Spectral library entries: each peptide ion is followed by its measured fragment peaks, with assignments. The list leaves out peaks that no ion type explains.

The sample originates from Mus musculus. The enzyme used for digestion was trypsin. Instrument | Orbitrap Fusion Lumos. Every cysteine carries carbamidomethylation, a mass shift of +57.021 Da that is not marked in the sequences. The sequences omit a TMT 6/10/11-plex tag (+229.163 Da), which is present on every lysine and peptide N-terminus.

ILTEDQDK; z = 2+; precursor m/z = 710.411
230.171;999 (cleaved tag)
315.260;134 (a1)
343.255;183 (b1)
376.277;344 (y1)
456.339;102 (b2)
491.304;52 (y2)
557.388;50 (b3)
602.335;20 (y3-NH3)
619.362;83 (y3)
686.428;27 (b4)
734.389;27 (y4)
801.456;95 (b5)
863.435;21 (y5)
964.479;58 (y6)
1044.544;55 (b7)
1077.564;68 (y7)
Est. probability: 99%

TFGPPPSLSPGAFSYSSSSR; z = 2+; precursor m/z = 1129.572
120.081;154 (imm(F))
155.082;130 (int(GP))
158.093;88 (y1-NH3)
167.118;60 (int(PP-CO))
175.119;205 (y1)
185.092;66 (int(PS))
195.113;105 (int(PP))
226.119;132 (int(PGA))
230.170;999 (cleaved tag)
282.145;67 (int(PPS))
303.223;416 (a1)
313.151;68 (int(SPGA))
331.218;891 (b1)
450.292;397 (a2)
460.220;67 (int(PGAFS))
478.287;580 (b2)
482.261;108 (int(PPSLS))
507.313;147 (a3)
523.248;82 (y5)
535.308;751 (b3)
579.314;82 (int(PPPSLS))
632.360;107 (b4)
773.341;98 (y7)
920.414;76 (y8)
1145.520;298 (y11)
1232.554;153 (y12)
1345.642;60 (y13)
1432.666;58 (y14)
1529.721;123 (y15)
1530.723;188 (y15 isotope)
1626.776;183 (y16)
1780.851;71 (y18)
Est. probability: 99%

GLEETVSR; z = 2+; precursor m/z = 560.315
157.109;43 (y1-H2O)
158.093;279 (y1-NH3)
173.129;57 (int(TV-CO))
175.119;999 (y1)
183.113;44 (int(TV-H2O))
187.108;42 (int(VS))
201.124;52 (int(TV))
230.170;532 (cleaved tag)
245.125;183 (y2-NH3)
262.151;88 (y2)
287.192;149 (b1)
372.282;53 (a2)
400.276;158 (b2)
462.267;185 (y4)
501.323;62 (a3)
529.319;241 (b3)
551.308;94 (prec-H2O²⁺)
591.310;111 (y5)
630.365;88 (a4)
658.361;498 (b4)
720.351;66 (y6)
731.414;104 (a5)
741.399;162 (b5-H2O)
759.408;487 (b5)
830.484;46 (a6)
833.434;76 (y7)
840.467;59 (b6-H2O)
858.478;94 (b6)
Est. probability: 99%

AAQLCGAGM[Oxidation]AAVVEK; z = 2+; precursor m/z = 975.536
230.170;999 (cleaved tag)
273.213;170 (a1)
301.208;315 (b1)
372.245;453 (b2)
376.276;417 (y1)
472.309;224 (a3)
500.303;565 (b3)
505.318;260 (y2)
585.392;124 (a4)
604.386;119 (y3)
613.388;208 (b4)
745.424;105 (a5)
773.419;83 (b5)
830.441;104 (b6)
845.529;80 (y6)
958.499;110 (b8)
1112.573;88 (b10-CH4SO)
Est. probability: 99%

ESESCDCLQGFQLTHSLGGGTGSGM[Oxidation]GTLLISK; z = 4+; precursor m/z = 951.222
120.081;71 (imm(F))
133.043;81 (imm(C(cam)))
205.064;56 (int(GM[Oxidation]))
230.170;486 (cleaved tag)
239.114;55 (int(TH))
333.156;50 (int(QGF))
359.213;105 (b1)
376.276;432 (y1)
446.244;46 (b2)
463.308;999 (y2)
575.288;119 (b3)
576.393;609 (y3)
662.320;126 (b4)
689.477;462 (y4)
802.561;135 (y5)
822.352;84 (b5)
937.378;250 (b6)
960.629;55 (y7)
1046.456;56 (b16-NH3²⁺)
1054.968;47 (b16²⁺)
1069.413;62 (a7)
1097.408;183 (b7)
1103.000;45 (b17-NH3²⁺)
1182.496;49 (a8)
1210.492;101 (b8)
1338.549;54 (b9)
1395.574;47 (b10)
1396.576;47 (b10 isotope)
1542.641;38 (b11)
Est. probability: 99%